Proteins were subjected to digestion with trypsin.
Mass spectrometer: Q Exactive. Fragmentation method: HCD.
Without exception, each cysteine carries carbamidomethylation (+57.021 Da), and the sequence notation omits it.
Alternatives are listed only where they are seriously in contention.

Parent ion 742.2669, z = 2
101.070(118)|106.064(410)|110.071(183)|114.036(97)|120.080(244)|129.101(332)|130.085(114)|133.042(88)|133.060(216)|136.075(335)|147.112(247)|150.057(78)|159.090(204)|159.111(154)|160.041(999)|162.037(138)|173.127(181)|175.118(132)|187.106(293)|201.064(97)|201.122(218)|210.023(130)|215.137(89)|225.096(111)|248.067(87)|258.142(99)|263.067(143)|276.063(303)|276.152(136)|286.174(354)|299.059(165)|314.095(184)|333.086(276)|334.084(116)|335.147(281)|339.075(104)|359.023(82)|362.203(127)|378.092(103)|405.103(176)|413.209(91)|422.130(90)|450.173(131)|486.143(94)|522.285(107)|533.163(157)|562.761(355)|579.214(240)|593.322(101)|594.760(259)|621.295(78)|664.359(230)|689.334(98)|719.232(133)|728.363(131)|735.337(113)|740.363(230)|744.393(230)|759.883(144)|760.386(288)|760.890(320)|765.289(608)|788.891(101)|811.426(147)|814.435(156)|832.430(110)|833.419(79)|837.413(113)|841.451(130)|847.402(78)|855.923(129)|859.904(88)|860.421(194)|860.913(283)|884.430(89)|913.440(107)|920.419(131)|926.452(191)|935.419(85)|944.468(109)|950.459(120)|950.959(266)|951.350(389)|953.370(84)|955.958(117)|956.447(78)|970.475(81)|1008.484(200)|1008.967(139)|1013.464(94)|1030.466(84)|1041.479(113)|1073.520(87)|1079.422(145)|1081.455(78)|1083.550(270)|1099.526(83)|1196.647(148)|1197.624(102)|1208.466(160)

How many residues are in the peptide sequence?
Its length is 10 residues.

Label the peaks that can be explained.
101.070 (immonium Q), 133.042 (immonium C(cam)), 159.090 (immonium W), 175.118 (y1), 248.067 (a2), 276.063 (b2), 335.147 (y2), 405.103 (b3), 450.173 (y3), 533.163 (b4), 579.214 (y4), 719.232 (b5), 765.289 (y5), 1079.422 (y7), 1208.466 (y8)

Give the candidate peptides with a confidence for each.
DCEQWWEDCR
Conf.: high, 99%

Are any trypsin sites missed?
No site was missed.

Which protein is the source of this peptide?
Folate receptor alpha (FOLR1, P15328), residues 138 to 147.

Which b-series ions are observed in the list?
b2, b3, b4 and b5.

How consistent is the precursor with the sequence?
That is an error of -6.7 ppm, since the calculated m/z is 742.2719.